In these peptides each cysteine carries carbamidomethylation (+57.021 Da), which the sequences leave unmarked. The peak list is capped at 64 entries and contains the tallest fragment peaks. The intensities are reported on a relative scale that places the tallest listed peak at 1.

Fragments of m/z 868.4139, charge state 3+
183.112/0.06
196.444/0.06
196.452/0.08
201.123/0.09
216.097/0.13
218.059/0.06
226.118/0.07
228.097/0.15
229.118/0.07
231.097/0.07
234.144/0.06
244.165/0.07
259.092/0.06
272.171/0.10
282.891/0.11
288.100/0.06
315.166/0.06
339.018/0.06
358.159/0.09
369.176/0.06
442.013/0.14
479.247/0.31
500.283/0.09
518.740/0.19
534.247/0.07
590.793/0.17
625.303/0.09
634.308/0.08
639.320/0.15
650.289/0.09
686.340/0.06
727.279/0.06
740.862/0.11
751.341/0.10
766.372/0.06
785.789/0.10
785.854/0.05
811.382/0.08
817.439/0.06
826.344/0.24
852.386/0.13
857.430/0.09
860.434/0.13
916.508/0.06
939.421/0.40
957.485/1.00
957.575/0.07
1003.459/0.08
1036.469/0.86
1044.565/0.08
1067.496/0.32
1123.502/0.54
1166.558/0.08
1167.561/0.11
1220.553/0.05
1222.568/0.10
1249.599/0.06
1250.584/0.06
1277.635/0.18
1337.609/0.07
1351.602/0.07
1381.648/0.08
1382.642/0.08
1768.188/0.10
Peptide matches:
1) [Acetyl]-MNSNTHVIQVTNVSPSTTSEQMR, secure, 99%
PTMs: acetylation on the N-terminus
Elemental formula: C105H175N33O40S2
Calculated mass: 2602.2115 Da
Bonds covered: 12 of 22
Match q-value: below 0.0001
From protein: Serine and arginine rich splicing factor 11 (SRSF11, A0A671Z3N8)
Location: 1-23
Organism: Sparus aurata
Observed mass: 2602.220 Da
Order not shown by the fragments: M1-N2, S3-H6, I8-Q9, P15-S16, S19-R23
Annotated peaks: {"650.289": "y5", "751.341": "y6", "852.386": "y7", "1036.469": "y9", "518.740": "y9++", "1123.502": "y10", "1222.568": "y11", "288.100": "b2", "727.279": "b6", "826.344": "b7", "1067.496": "b9", "534.247": "b9++", "1166.558": "b10", "634.308": "b11++", "1381.648": "b12", "740.862": "b13++", "1249.599": "b11-H2O", "1250.584": "b11-NH3", "625.303": "b11-H2O++", "183.112": "int(VT-H2O)", "201.123": "int(VT)", "216.097": "int(NT)", "315.166": "int(VTN)", "1382.642": "b12 isotope"}

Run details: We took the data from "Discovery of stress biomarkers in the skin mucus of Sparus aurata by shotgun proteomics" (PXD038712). Sample organism: Sparus aurata. Sample details: material: skin mucus; treatment: hypoxia. Proteolytic enzyme: trypsin. The instrument in this experiment was Q Exactive.